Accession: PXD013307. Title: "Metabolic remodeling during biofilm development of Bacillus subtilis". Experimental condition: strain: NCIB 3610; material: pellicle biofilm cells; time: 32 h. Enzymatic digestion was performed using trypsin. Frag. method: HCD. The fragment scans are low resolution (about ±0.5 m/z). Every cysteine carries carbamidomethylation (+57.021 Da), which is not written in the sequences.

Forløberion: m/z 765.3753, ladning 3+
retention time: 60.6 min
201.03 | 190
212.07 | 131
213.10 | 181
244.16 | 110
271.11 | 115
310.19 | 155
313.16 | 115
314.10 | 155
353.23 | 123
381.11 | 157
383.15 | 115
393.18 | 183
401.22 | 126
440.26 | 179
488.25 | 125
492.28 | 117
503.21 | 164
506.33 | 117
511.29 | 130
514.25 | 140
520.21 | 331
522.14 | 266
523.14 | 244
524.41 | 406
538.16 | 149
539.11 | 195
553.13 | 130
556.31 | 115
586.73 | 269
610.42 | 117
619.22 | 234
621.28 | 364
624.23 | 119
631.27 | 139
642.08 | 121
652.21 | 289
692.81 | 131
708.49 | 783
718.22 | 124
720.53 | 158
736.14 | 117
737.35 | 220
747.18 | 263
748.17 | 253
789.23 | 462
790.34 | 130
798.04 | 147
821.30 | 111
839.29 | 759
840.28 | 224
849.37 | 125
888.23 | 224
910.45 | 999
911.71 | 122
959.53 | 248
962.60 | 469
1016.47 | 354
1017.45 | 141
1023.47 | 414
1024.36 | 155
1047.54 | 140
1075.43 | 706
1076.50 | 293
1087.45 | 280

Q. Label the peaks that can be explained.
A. 393.18 [y3], 522.14 [y4], 538.16 [b5-H2O or b9++], 539.11 [b5-NH3], 556.31 [b5], 586.73 [b10++], 610.42 [y11++], 621.28 [y5], 692.81 [b12++], 708.49 [y6], 821.30 [y7-H2O], 839.29 [y7], 840.28 [y7 M+1], 910.45 [y8], 962.60 [b8], 1023.47 [y9], 1024.36 [y9 M+1], 1075.43 [b9], 1076.50 [b9 M+1]

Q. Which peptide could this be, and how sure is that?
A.
1. (-17.03)-QDLSEKYDIPVLAMSVESMR [almost certain, 99%]